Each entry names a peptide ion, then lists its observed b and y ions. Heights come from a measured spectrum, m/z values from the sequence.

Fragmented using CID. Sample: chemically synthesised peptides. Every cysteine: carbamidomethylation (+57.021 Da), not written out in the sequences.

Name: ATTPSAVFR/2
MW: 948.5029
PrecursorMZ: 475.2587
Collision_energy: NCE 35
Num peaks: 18
173.092 62 b2
175.119 16 y1
246.650 1 y4^2
274.140 47 b3
290.166 3 y5^2
322.187 94 y2
338.692 336 y6^2
371.193 14 b4
389.216 999 y7^2
421.256 65 y3
492.293 27 y4
529.262 21 b6
579.325 42 y5
628.330 42 b7
676.378 958 y6
775.398 15 b8
777.425 318 y7
878.473 1 y8

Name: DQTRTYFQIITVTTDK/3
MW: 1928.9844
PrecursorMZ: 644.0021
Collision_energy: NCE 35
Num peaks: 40
244.093 26 b2
251.124 2 b4^2
262.140 16 y2
282.155 2 y5^2
345.140 15 b3
363.187 77 y3
383.180 10 b6^2
389.221 40 y7^2
445.763 44 y8^2
456.714 42 b7^2
464.235 161 y4
501.242 28 b4
509.793 62 y9^2
520.743 372 b8^2
563.304 324 y5
577.285 999 b9^2
583.327 48 y10^2
602.289 25 b5
633.828 586 b10^2
664.351 626 y6
684.351 304 b11^2
715.382 39 y12^2
733.886 46 b12^2
765.353 66 b6
777.435 582 y7
784.409 156 b13^2
793.433 31 y13^2
834.933 27 b14^2
843.957 101 y14^2
890.519 202 y8
892.447 31 b15^2
907.986 6 y15^2
912.421 57 b7
1018.578 29 y9
1040.480 130 b8
1153.564 85 b9
1165.646 8 y10
1266.648 5 b10
1367.695 1 b11
1466.764 1 b12

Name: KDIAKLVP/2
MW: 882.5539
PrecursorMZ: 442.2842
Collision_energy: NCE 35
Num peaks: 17
215.139 36 y2
244.129 24 b2
264.181 1 y5^2
278.676 1 b5^2
328.223 16 y3
335.218 8 b6^2
357.213 40 b3
378.237 7 y7^2
384.753 427 b7^2
428.250 70 b4
456.318 14 y4
527.355 28 y5
556.345 105 b5
640.439 221 y6
669.429 51 b6
755.466 144 y7
768.498 999 b7

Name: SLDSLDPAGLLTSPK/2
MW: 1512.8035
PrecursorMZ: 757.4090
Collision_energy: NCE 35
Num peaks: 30
244.166 24 y2
316.150 69 b3
331.198 56 y3
358.221 4 y7^2
403.182 51 b4
432.245 57 y4
442.266 15 y9^2
516.266 104 b5
545.329 183 y5
556.322 8 y11^2
599.838 5 y12^2
631.293 365 b6
657.351 47 y13^2
658.413 86 y6
713.893 8 y14^2
715.435 88 y7
728.346 6 b7
786.472 26 y8
799.383 47 b8
856.405 12 b9
883.525 999 y9
969.489 115 b10
998.552 794 y10
1082.573 35 b11
1111.636 89 y11
1183.620 56 b12
1198.668 79 y12
1270.652 39 b13
1313.695 69 y13
1367.705 1 b14

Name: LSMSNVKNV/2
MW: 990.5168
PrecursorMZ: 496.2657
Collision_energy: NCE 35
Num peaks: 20
201.123 316 b2
230.150 5 y4^2
232.129 276 y2
287.171 19 y5^2
330.687 3 y6^2
332.164 25 b3
360.224 515 y3
380.705 35 b7^2
396.208 483 y7^2
419.196 92 b4
439.724 95 y8^2
459.293 254 y4
533.239 85 b5
573.336 285 y5
632.307 347 b6
660.367 749 y6
760.402 400 b7
791.408 999 y7
874.445 236 b8
878.440 274 y8

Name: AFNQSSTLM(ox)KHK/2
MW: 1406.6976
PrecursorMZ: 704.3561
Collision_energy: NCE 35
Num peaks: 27
219.113 7 b2
284.172 49 y2
333.156 18 b3
387.221 1 y6^2
412.267 15 y3
430.737 2 y7^2
461.214 18 b4
474.253 2 y8^2
538.282 10 y9^2
548.246 21 b5
559.302 47 y4
595.303 148 y10^2
631.303 45 b11^2
635.278 16 b6
668.838 39 y11^2
672.386 999 y5
736.326 8 b7
773.434 32 y6
849.410 18 b8
860.466 73 y7
947.498 98 y8
996.445 18 b9
1075.556 20 y9
1124.541 48 b10
1189.599 12 y10
1261.599 8 b11
1336.668 1 y11

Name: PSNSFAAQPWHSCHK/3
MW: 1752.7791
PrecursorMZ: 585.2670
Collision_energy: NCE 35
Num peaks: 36
185.092 31 b2
266.121 18 y4^2
284.172 40 y2
299.135 101 b3
334.650 13 y5^2
386.167 32 b4
427.690 105 y6^2
444.202 9 y3
531.234 106 y4
533.235 61 b5
540.246 60 y8^2
575.764 999 y9^2
604.273 370 b6
611.283 177 y10^2
612.283 53 b11^2
655.799 25 b12^2
668.293 71 y5
675.310 37 b7
684.817 244 y11^2
728.333 170 y12^2
735.815 15 b13^2
785.354 565 y13^2
803.368 80 b8
804.344 162 b14^2
828.870 440 y14^2
854.373 203 y6
900.421 4 b9
951.425 181 y7
1079.484 7 y8
1086.500 9 b10
1150.521 8 y9
1221.558 3 y10
1223.559 4 b11
1310.591 2 b12
1368.627 1 y11
1470.622 4 b13

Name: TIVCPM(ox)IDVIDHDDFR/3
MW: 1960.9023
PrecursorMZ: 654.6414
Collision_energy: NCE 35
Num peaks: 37
215.139 48 b2
219.111 1 y3^2
314.207 21 b3
322.187 74 y2
345.154 4 y5^2
402.667 2 y6^2
437.214 6 y3
459.209 3 y7^2
474.238 23 b4
508.743 14 y8^2
552.241 5 y4
566.257 4 y9^2
571.291 3 b5
622.799 7 y10^2
689.300 9 y5
696.317 8 y11^2
705.841 1 b12^2
718.326 2 b6
744.843 405 y12^2
763.355 4 b13^2
804.327 8 y6
820.868 71 b14^2
824.858 312 y13^2
831.410 6 b7
874.393 999 y14^2
894.403 2 b15^2
917.411 6 y7
930.935 2 y15^2
946.437 4 b8
1016.480 3 y8
1045.506 2 b9
1131.506 2 y9
1158.590 1 b10
1244.591 1 y10
1273.617 1 b11
1391.626 1 y11
1488.679 2 y12

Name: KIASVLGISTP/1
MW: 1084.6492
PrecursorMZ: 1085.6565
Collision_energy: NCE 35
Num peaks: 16
304.150 1 y3
313.223 1 b3
400.255 4 b4
417.234 1 y4
474.256 1 y5
499.324 23 b5
587.340 4 y6
612.408 69 b6
669.429 48 b7
686.408 3 y7
773.440 4 y8
782.513 487 b8
844.477 4 y9
869.545 173 b9
957.562 3 y10
970.593 999 b10

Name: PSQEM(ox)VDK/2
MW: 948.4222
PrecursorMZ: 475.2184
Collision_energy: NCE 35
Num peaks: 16
147.113 178 y1
185.092 269 b2
262.140 336 y2
313.151 19 b3
319.147 35 y5^2
361.208 134 y3
383.176 210 y6^2
426.692 410 y7^2
442.193 219 b4
508.244 89 y4
589.229 315 b5
637.286 262 y5
688.297 999 b6
765.345 356 y6
803.324 416 b7
852.377 267 y7

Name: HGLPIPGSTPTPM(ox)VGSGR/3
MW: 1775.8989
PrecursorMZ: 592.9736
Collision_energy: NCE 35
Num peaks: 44
175.119 2 y1
195.088 18 b2
232.140 25 y2
238.135 2 y5^2
308.172 76 b3
308.184 76 b6^2
319.172 17 y3
336.695 83 b7^2
360.179 270 y7^2
376.194 37 y4
380.211 22 b8^2
405.224 12 b4
410.703 5 y8^2
430.735 189 b9^2
459.229 939 y9^2
475.262 42 y5
479.261 32 b10^2
509.753 139 y10^2
518.309 789 b5
529.785 125 b11^2
553.269 43 y11^2
578.311 50 b12^2
581.780 514 y12^2
615.361 11 b6
622.298 50 y6
630.306 277 y13^2
651.829 51 b13^2
672.383 102 b7
686.848 26 y14^2
701.363 55 b14^2
719.350 198 y7
735.375 8 y15^2
759.415 72 b8
773.390 37 b16^2
791.917 38 y16^2
820.398 40 y8
820.427 40 y17^2
860.462 738 b9
917.451 999 y9
957.515 3 b10
1018.499 23 y10
1058.563 54 b11
1155.616 3 b12
1162.552 25 y12

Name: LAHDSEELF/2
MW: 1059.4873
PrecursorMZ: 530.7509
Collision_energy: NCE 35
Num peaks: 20
166.086 335 y1
185.128 2 b2
219.111 2 b4^2
279.170 127 y2
322.187 12 b3
327.148 15 b6^2
391.669 66 b7^2
408.213 20 y3
437.214 10 b4
438.690 22 y7^2
448.211 545 b8^2
474.209 6 y8^2
524.246 7 b5
624.288 6 y5
653.289 54 b6
739.314 3 y6
782.332 406 b7
876.373 9 y7
895.416 999 b8
947.411 1 y8

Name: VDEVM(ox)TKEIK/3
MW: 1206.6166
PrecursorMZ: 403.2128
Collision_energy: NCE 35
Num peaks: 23
147.113 11 y1
195.123 1 y3^2
215.103 136 b2
260.197 118 y2
309.695 5 y5^2
344.145 22 b3
383.212 18 y6^2
389.239 6 y3
410.199 2 b7^2
432.747 98 y7^2
443.214 6 b4
474.721 51 b8^2
497.268 663 y8^2
517.334 2 y4
531.263 1 b9^2
554.781 999 y9^2
590.249 2 b5
618.382 3 y5
691.297 1 b6
765.417 3 y6
819.392 4 b7
864.486 1 y7
948.434 2 b8